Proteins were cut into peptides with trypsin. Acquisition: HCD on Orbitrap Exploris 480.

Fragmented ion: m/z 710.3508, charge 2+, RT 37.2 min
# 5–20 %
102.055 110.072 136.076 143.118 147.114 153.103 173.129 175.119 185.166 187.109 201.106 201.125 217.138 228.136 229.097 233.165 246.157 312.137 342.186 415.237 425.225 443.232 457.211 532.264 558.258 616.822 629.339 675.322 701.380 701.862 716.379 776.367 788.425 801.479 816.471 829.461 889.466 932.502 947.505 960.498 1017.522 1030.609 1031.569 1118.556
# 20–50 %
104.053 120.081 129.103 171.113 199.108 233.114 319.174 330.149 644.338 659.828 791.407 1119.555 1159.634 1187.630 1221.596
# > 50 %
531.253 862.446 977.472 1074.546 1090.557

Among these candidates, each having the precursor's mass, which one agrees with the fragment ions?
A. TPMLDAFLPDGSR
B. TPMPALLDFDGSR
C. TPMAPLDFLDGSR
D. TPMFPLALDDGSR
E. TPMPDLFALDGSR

A, which is TPMLDAFLPDGSR.

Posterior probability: 99%
Peak identities: 977.47 (y9), 531.25 (y5), 1090.56 (y10), 862.45 (y8), 791.41 (y7), 104.05 (immonium M), 1221.60 (y11), 319.17 (y3), 120.08 (immonium F), 644.34 (y6), 199.11 (b2), 330.15 (b3), 171.11 (a2), 659.83 (y12 2+), 443.23 (b4), 558.26 (b5), 457.21 (internal PMLD), 342.19 (internal PML), 175.12 (y1), 415.24 (a4), 312.14 (b3-H2O), 776.37 (b7), 675.32 (internal PMLDAF), 425.23 (b4-H2O)
Likely also present: VREMISIMGGIVD/2 at m/z 710.38, with 233.11 (y2), 716.38 (b6), 829.46 (b7), 960.50 (b8), 1017.52 (b9), 1074.55 (b10), 1187.63 (b11)